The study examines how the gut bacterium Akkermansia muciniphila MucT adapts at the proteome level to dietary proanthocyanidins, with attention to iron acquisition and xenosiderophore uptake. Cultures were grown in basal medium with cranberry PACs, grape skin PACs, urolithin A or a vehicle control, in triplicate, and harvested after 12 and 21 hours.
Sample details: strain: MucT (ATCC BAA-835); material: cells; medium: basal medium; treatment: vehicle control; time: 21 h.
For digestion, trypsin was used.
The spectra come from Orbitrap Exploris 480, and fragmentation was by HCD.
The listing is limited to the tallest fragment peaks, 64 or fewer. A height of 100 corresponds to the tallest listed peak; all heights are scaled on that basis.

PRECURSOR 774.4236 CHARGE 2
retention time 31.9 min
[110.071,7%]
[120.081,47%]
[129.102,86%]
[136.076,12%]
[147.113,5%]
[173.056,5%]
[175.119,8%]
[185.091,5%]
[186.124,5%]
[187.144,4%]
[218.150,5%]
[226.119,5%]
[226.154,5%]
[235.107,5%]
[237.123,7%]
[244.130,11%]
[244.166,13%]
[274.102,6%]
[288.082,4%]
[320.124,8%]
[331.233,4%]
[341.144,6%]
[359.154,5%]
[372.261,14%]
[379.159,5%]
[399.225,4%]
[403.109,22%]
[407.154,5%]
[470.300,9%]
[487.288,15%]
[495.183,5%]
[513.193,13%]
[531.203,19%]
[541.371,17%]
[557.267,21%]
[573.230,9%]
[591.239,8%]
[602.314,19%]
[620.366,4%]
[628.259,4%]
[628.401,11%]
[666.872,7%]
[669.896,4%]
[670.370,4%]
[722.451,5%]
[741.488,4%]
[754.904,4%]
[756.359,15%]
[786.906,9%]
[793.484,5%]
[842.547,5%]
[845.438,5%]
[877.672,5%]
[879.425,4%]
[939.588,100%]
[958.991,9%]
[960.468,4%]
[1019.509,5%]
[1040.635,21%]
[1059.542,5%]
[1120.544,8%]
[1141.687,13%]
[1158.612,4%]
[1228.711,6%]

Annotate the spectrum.
y(1)	147.113
y(2)	218.150
y(3)	331.233
y(5)	541.371
y(6)	628.401
y(7)	741.488
y(9)	939.588
y(9) 2+	470.300
y(10)	1040.635
y(11)	1141.687
y(12)	1228.711
b(2)	173.056
b(3)	320.124
b(4)	407.154
y(1)-H2O	129.102
b(6)-H2O	591.239
a(4)	379.159
internal PTLS	399.225
immonium F	120.081

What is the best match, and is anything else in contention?
GDFSTTPTLSPILAK - firm, 99%